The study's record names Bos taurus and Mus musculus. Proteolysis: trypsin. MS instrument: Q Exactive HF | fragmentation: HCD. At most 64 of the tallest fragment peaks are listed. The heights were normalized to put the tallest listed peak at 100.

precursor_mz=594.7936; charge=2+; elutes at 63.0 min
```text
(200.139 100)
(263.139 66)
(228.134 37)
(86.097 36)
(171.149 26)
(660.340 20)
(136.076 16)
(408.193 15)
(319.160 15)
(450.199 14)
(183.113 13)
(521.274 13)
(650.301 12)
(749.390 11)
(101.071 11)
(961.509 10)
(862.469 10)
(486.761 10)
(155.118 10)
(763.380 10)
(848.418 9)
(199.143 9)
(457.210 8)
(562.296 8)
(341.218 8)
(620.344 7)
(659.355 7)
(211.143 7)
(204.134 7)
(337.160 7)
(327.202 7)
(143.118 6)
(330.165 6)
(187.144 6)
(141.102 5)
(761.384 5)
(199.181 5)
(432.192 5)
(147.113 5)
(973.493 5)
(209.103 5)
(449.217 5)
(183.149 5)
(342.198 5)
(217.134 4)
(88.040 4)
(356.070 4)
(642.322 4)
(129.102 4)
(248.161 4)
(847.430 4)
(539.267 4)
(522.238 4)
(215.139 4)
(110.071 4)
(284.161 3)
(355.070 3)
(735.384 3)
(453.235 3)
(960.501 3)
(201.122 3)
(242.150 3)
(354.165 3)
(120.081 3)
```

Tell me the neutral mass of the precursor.
1187.573 Da, i.e. (m/z − 1.00728) × 2.

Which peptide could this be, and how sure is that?
AHQANQLYPF
Estimated probability: 99%

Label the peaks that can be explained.
y2 at 263.139 | b2 at 209.103 | b3 at 337.160 | b4 at 408.193 | b5 at 522.238 | b6 at 650.301 | b7 at 763.380 | y4-H2O at 521.274 | a7 at 735.384 | immonium L/I at 86.097 | immonium Q at 101.071 | immonium H at 110.071 | immonium F at 120.081 | immonium Y at 136.076

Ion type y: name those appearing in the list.
y2.

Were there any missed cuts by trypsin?
Missed sites: 0.